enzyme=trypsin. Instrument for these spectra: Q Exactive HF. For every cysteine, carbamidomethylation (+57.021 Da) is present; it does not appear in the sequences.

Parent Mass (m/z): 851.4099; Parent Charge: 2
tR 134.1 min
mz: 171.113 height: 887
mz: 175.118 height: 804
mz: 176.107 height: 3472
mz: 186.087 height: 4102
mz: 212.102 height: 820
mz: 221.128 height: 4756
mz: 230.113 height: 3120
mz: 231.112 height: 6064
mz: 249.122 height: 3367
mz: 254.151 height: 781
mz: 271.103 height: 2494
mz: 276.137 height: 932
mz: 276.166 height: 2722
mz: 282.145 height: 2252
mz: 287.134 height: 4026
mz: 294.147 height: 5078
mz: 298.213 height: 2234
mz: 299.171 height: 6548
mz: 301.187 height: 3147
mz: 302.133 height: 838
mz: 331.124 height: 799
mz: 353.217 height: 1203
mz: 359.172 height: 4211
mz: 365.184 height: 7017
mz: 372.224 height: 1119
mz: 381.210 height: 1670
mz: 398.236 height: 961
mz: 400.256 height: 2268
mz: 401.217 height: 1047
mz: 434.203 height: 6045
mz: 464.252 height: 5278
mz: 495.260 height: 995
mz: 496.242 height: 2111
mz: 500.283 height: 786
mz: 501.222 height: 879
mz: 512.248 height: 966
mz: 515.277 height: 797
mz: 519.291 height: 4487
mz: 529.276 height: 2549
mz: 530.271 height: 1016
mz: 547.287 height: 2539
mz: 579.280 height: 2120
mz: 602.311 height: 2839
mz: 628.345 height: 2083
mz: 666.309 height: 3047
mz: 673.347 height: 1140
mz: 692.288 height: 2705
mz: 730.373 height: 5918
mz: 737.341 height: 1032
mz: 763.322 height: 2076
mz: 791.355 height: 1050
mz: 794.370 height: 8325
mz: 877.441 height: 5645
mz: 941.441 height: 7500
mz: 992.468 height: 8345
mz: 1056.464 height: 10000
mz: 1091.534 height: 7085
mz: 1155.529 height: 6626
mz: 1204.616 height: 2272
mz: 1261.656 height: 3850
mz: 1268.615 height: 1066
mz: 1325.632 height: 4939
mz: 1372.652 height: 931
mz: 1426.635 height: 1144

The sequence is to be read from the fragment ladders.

With m/z 851.4099 and charge 2+, the precursor has a neutral mass of 1700.805 Da.

y series (read from the C-terminus; start 19.018, water plus a proton):
y2 294.147: +275.129 = possibly F + Q, or K + M(+15.99)
y3 365.184: +71.037 = A
y4 464.252: +99.068 = V
y5 579.280: +115.028 = D
y6 666.309: +87.029 = S
y7 737.341: +71.032 = A
y8 794.370: +57.029 = G
y9 941.441: +147.071 = F
y10 1056.464: +115.023 = D
y11 1155.529: +99.065 = V
y12 1268.615: +113.086 = L/I
y13 1325.632: +57.017 = G
MH+ - last y ion: 376.18 = residues left unassigned

Series: b; read from: N-terminus; start: a proton (1.007):
b2 249.122: +248.115 = possibly F + T
b4 434.203: +185.081 = possibly A + N, or G + Q
b5 547.287: +113.084 = L/I

From b 249.122, y 1325.632 and the neutral mass: 128.07 = Q

Reading, N- to C-terminus: {248.115}QGLVDFGASDVA{275.129} (unresolved stretches are given as masses). L is written for L/I.

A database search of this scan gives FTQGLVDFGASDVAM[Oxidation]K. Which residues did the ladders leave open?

248.115 = FT (calculated 248.116)
275.129 = M[Oxidation]K (calculated 275.130)
Peptide mass: 1700.808 Da (calculated).

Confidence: almost certain
Marked peaks: 171.113 (GL internal), 186.087 (QG internal), 212.102 (TQ-H2O internal), 221.128 (a2), 230.113 (TQ internal), 231.112 (b2-H2O), 249.122 (b2), 276.137 (y2-H2O), 287.134 (TQG internal), 294.147 (y2), 299.171 (QGL internal), 301.187 (y3-CH4SO), 302.133 (SDV internal), 331.124 (GASD internal), 359.172 (b3-H2O), 365.184 (y3), 398.236 (QGLV internal), 400.256 (y4-CH4SO), 434.203 (b4), 464.252 (y4), 515.277 (y5-CH4SO), 519.291 (a5), 529.276 (b5-H2O), 547.287 (b5), 579.280 (y5), 602.311 (y6-CH4SO), 628.345 (b6-H2O), 666.309 (y6), 673.347 (y7-CH4SO), 730.373 (y8-CH4SO), 737.341 (y7), 794.370 (y8), 877.441 (y9-CH4SO), 941.441 (y9), 992.468 (y10-CH4SO), 1056.464 (y10), 1091.534 (y11-CH4SO), 1155.529 (y11), 1204.616 (y12-CH4SO), 1268.615 (y12), 1325.632 (y13)